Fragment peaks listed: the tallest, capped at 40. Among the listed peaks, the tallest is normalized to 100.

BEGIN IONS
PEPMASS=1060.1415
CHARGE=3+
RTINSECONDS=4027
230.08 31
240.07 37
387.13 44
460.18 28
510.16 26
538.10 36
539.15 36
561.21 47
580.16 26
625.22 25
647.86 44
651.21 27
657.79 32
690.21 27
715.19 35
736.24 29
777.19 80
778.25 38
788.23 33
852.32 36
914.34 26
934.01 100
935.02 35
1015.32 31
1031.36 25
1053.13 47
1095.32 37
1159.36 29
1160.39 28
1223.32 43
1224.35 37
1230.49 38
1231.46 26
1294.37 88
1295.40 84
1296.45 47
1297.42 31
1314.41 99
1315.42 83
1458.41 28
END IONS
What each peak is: {"y5": 460.18, "y6 +T": 561.21, "y7 +E": 690.21, "y8 +S": 777.19, "y9 +H": 914.34, "y10 +T": 1015.32, "y13 +PSD": 1314.41, "y13++": 657.79, "y15++ +FL": 788.23, "b2 +[Gln->pyro-Glu]-QQ": 240.07, "b3 +M[Oxidation]": 387.13, "b6 +TNL": 715.19, "b7 +H": 852.32, "b10 +AGD": 1095.32, "b11 +Q": 1223.32, "b12 +A": 1294.37, "b12++": 647.86, "y8 iso1": 778.25, "b11 iso1": 1224.35, "b12 iso1": 1295.40, "y13 iso1": 1315.42}
Plausible peptides:
1. [Gln->pyro-Glu]-QQM[Oxidation]TNLHAGDQAYM[Oxidation]FLPSDTHSETGQGAK (0.99)
Modifications: cyclisation to pyroglutamate on the N-terminus, oxidation on M3 and oxidation on M14
Monoisotopic mass: 3177.3768 Da
Mass error: +8.1 ppm
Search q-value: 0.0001
Observed mass: 3177.403 Da
Order not fixed by the main ion series: Q1-Q2, T4-L6, A8-D10, Y13-M14, F15-L16, P17-D19, G25-K29

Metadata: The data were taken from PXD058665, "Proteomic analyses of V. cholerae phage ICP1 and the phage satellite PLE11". Species in the dataset: Vibrio cholerae O1 biovar El Tor str. N16961 and Vibrio phage ICP1_2006_E. Sample conditions: strain: ICP1_2006_Dha_E deltaCRISPR deltacas2-3; material: purified ICP1 virions; genotype: PLE-negative host; treatment: infection with ICP1_2006_Dha_E deltaCRISPR deltacas2-3 at MOI 2.5. Enzymatic digestion was performed using trypsin. Instrument and fragmentation method: Orbitrap Fusion Lumos, HCD. Fragment m/z values are accurate only to about 0.5.